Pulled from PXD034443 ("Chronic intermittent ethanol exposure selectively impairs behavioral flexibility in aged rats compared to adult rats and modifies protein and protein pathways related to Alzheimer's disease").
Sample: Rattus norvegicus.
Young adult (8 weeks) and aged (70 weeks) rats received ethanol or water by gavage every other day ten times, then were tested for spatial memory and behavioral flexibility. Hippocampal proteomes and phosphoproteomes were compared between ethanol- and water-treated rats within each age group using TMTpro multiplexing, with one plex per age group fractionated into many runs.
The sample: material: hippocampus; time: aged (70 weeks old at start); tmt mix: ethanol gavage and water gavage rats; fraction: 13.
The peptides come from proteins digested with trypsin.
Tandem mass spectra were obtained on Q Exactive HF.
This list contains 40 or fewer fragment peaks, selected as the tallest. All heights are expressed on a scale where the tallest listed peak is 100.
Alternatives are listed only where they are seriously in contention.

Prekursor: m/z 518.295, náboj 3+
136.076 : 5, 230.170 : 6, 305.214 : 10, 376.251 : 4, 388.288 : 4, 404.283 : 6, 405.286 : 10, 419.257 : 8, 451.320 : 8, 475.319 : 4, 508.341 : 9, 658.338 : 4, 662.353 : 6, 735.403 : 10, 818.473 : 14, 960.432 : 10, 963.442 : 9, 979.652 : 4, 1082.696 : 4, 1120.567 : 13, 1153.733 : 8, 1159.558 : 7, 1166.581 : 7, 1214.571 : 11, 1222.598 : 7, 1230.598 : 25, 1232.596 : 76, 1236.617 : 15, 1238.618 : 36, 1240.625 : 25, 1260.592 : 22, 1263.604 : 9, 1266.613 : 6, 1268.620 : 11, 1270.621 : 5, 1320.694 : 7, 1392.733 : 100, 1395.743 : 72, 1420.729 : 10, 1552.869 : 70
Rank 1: no reliable match